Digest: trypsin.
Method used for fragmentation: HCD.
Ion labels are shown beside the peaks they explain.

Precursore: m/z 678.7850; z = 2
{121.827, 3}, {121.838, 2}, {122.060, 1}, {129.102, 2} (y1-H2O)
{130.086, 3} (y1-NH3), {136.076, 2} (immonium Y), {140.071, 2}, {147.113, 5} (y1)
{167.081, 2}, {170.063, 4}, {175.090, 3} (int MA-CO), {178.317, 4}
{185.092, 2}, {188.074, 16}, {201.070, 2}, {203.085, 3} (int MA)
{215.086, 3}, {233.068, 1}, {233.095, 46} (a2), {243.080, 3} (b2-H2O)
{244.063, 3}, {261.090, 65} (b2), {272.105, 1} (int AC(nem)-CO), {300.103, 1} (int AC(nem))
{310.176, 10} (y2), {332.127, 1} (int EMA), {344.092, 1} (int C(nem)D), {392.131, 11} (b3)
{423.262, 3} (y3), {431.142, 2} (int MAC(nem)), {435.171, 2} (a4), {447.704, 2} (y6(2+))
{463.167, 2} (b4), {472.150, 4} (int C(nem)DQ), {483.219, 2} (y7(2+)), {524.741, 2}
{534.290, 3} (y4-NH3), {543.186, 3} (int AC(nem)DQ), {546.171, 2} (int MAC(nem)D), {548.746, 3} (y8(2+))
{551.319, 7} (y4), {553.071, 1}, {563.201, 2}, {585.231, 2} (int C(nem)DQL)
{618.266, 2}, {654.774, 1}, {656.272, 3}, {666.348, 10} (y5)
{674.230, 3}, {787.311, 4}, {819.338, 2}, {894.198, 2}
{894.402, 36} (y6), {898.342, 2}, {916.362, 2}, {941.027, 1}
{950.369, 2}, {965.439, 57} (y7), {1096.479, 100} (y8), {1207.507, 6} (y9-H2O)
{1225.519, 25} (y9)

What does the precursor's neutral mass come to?
With 1.00728 as the proton mass, (m/z − 1.00728) × 2 = 1355.555 Da.

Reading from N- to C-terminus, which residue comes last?
Lysine (K).

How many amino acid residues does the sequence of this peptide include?
Length: 10 residues.

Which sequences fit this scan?
MEMAC(nem)DQLYK
Confidence: confident
Other contenders: none found